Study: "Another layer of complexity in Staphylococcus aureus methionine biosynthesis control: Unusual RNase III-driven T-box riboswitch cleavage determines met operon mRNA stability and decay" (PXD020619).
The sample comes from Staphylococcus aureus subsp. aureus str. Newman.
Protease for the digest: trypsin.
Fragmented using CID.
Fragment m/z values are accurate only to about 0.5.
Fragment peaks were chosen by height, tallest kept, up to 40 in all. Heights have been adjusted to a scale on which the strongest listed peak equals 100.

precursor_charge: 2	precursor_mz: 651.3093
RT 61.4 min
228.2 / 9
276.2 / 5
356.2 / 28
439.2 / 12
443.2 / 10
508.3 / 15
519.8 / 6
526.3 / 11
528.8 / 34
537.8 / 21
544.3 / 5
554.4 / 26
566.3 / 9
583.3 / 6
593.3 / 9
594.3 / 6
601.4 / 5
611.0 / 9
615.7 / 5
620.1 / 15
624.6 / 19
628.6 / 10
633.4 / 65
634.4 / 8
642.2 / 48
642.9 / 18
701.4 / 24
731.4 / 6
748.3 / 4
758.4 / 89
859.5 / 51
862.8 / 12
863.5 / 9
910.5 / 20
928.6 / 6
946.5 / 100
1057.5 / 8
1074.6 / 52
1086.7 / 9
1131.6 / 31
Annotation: y2 +TR at 276.2 | y3 +Y at 439.2 | y4 +D at 554.4 | y5 +F at 701.4 | y6 +G at 758.4 | y7 +T at 859.5 | y8 +S at 946.5 | y9 +Q at 1074.6 | y9 2+ at 537.8 | y10 +G at 1131.6 | y10 2+ at 566.3 | b2 +(+57.02)-LG at 228.2 | b3 +Q at 356.2 | b4 +S at 443.2 | b5 +T at 544.3 | b6 +G at 601.4 | b7 +F at 748.3 | b8 +D at 863.5 | y8-H2O at 928.6 | y9-NH3 at 1057.5 | y9-H2O 2+ at 528.8 | b5-H2O at 526.3 | b6-H2O at 583.3 | b7-NH3 at 731.4 | precursor-H2O 2+ at 642.2
Best match: (+57.02)-LGQSTGFDYTR
Conf.: 0.90
Next best: none close
PTMs: carbamidomethylation on the N-terminus; Theoretical neutral mass: 1300.6048 Da; Precursor mass error: -0.6 ppm; Share of listed intensity explained: 73%; Bonds covered: 9 of 10; Taxon: Staphylococcus aureus; Measured neutral mass: 1300.604 Da; Order taken from the database: T10-R11